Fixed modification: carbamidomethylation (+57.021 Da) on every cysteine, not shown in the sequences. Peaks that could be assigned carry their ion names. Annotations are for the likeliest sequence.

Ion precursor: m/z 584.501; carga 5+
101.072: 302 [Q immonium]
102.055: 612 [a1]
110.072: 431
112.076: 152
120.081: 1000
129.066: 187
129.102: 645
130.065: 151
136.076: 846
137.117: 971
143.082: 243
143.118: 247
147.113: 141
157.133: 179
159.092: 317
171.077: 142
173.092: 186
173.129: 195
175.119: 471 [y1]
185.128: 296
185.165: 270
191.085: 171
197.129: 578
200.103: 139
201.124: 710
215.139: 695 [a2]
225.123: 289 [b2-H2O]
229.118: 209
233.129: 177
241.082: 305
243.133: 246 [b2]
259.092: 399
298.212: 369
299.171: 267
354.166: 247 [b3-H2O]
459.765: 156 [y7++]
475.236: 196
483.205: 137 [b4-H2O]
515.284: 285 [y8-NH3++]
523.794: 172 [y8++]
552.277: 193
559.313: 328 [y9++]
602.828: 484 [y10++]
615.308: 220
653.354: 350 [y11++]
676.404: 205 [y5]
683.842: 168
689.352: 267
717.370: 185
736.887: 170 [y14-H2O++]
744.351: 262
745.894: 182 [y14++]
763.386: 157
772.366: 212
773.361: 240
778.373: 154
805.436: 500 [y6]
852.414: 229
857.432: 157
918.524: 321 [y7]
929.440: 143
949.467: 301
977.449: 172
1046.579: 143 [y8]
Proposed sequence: ELEEISERLEEAGGATSAQIEMNKKR (0.90)
Modifications: none | Explained intensity: 32% | Bonds covered: 10 of 25 | Residues whose order the peaks leave open: E1-L2, E3-A12, G13-A15, M22-K25

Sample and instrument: The sample was sourced from Homo sapiens. Conditions of this sample: material: breast tumour tissue (FFPE) spiked with super-SILAC mix. The peptides come from proteins digested with trypsin. The fragmentation method was HCD.